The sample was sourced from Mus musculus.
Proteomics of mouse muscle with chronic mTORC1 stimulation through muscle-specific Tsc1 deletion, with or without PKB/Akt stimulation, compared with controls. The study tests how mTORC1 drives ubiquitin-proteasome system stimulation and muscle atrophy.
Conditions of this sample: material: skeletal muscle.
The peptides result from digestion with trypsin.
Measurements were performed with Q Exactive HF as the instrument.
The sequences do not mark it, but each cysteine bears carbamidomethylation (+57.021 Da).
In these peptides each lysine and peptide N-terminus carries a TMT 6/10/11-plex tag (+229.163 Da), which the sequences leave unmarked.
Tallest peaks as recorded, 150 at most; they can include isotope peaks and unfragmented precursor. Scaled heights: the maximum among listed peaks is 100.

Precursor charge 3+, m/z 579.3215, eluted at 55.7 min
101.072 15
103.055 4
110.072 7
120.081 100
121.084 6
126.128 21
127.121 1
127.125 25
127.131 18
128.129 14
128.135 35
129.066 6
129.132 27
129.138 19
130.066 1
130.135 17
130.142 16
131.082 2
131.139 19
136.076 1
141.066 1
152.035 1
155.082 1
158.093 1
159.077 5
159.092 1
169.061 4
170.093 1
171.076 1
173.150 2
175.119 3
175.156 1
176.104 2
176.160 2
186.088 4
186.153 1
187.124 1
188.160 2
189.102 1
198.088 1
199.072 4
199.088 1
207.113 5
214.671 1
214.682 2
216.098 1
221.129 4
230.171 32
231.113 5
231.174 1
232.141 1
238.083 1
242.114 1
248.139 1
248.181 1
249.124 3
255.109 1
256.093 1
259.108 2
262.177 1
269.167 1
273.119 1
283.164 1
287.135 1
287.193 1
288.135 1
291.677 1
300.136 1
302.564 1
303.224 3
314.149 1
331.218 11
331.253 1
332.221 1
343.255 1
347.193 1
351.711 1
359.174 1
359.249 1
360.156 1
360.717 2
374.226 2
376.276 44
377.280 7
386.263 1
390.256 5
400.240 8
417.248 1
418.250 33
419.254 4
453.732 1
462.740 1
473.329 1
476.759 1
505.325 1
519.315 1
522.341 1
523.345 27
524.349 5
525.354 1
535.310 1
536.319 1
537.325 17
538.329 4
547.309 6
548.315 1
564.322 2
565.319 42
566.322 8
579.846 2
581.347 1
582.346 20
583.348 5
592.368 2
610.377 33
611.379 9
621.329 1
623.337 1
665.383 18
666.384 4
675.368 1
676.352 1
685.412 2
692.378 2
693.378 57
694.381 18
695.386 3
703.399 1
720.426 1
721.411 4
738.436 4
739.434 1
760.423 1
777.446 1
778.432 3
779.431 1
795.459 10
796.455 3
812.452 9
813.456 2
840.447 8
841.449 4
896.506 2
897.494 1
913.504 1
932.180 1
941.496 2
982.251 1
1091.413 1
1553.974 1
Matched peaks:
- y(1), 376.276
- y(2), 523.345
- y(2)++, 262.177
- y(3), 610.377
- y(4), 738.436
- y(5), 795.459
- y(6), 896.506
- b(1), 331.218
- b(2), 418.250
- b(3), 565.319
- b(4), 693.378
- b(5), 840.447
- b(6), 941.496
- y(1)-NH3, 359.249
- y(3)-H2O, 592.368
- y(4)-H2O, 720.426
- y(4)-NH3, 721.411
- y(4)-H2O++, 360.717
- y(5)-H2O, 777.446
- y(5)-NH3, 778.432
- b(2)-H2O, 400.240
- b(3)-H2O, 547.309
- b(4)-H2O, 675.368
- b(4)-NH3, 676.352
- a(1), 303.224
- a(2), 390.256
- a(3), 537.325
- a(4), 665.383
- a(5), 812.452
- a(6), 913.504
- internal TG-CO, 131.082
- internal TG-H2O, 141.066
- internal GQ-CO, 158.093
- internal TG, 159.077
- internal GQ, 186.088
- internal QS-H2O, 198.088
- internal QS, 216.098
- internal FT-CO, 221.129
- internal FT-H2O, 231.113
- internal FT, 249.124
- internal GQS-H2O, 255.109
- internal GQS, 273.119
- internal TGQ, 287.135
- imm Q, 101.072
- imm F, 120.081
- whole tag, 230.171
- reporter, 126.128
- reporter, 127.121
- reporter, 127.125
- reporter, 127.131
- reporter, 128.129
- reporter, 128.135
- reporter, 129.132
- reporter, 129.138
- reporter, 130.135
- reporter, 130.142
- reporter, 131.139
- imm F isotope, 121.084
- whole tag isotope, 231.174
- b(1) isotope, 332.221
- y(1) isotope, 377.280
- b(2) isotope, 419.254
- y(2) isotope, 524.349
- y(2) 2nd isotope, 525.354
- a(3) isotope, 538.329
- b(3)-H2O isotope, 548.315
- b(3) isotope, 566.322
- y(3) isotope, 611.379
- a(4) isotope, 666.384
- b(4) isotope, 694.381
- b(4) 2nd isotope, 695.386
- y(4) isotope, 739.434
- y(5)-NH3 isotope, 779.431
- y(5) isotope, 796.455
- a(5) isotope, 813.456
- b(5) isotope, 841.449
Rank 1: TSFQFTGQSFK, very strong
Molecular formula: C75[13C]8H124N16[15N]2O22
Calculated monoisotopic mass: 1734.9347 Da
Intensity explained: 87%
Bond coverage: 10 of 10
Source protein: Titin (Ttn, A2ASS6)
Residues: 34591-34601
Organism: Mus musculus
Neutral mass: 1734.943 Da
Stretches of unproven order: none